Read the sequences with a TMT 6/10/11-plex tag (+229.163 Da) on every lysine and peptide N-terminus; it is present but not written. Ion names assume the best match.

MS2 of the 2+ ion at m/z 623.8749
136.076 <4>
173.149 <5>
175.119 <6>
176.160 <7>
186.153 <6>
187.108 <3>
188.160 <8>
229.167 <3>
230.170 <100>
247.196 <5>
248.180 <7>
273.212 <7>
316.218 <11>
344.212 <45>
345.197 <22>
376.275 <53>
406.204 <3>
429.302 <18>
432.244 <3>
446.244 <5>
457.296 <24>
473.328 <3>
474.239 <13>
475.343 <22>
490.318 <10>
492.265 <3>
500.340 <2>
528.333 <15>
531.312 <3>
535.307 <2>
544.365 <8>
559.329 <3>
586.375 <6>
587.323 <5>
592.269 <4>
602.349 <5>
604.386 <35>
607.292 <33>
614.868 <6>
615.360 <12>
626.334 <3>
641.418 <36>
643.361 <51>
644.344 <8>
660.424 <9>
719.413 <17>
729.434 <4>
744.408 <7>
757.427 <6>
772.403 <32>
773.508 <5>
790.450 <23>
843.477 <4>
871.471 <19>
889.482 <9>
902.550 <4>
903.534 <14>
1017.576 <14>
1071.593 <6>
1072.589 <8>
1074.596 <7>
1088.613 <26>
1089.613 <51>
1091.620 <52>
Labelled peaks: 376.28 [y1 +K]; 475.34 [y2 +V]; 604.39 [y3 +E]; 719.41 [y4 +D]; 790.45 [y5 +A]; 903.53 [y6 +L]; 344.21 [b1 +N]; 457.30 [b2 +L]; 528.33 [b3 +A]; 643.36 [b4 +D]; 772.40 [b5 +E]; 871.47 [b6 +V]; 586.38 [y3-H2O]; 626.33 [b4-NH3]; 316.22 [a1]; 429.30 [a2]; 500.34 [a3]; 744.41 [a5]; 843.48 [a6]; 614.87 [precursor-H2O++]; 615.36 [precursor-NH3++]; 230.17 [tag ion]
Best candidate: NLADEVK
Probability: 99%
Other candidates: none found
Calculated monoisotopic mass: 1245.7334 Da
Precursor mass error: +1.4 ppm
Cleavages seen: 6 of 6
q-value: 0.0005
Measured neutral mass: 1245.735 Da
Order taken from the database: none

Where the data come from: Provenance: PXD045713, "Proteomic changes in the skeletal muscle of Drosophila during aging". The material is from Drosophila melanogaster. Sample details: run type: fraction series; strain: w1118; material: thorax (skeletal muscle), male; mixed conditions: age 1 week and 8 weeks; fraction: 10. The peptides come from proteins digested with trypsin. The spectra come from Orbitrap Fusion, and fragmentation was by HCD.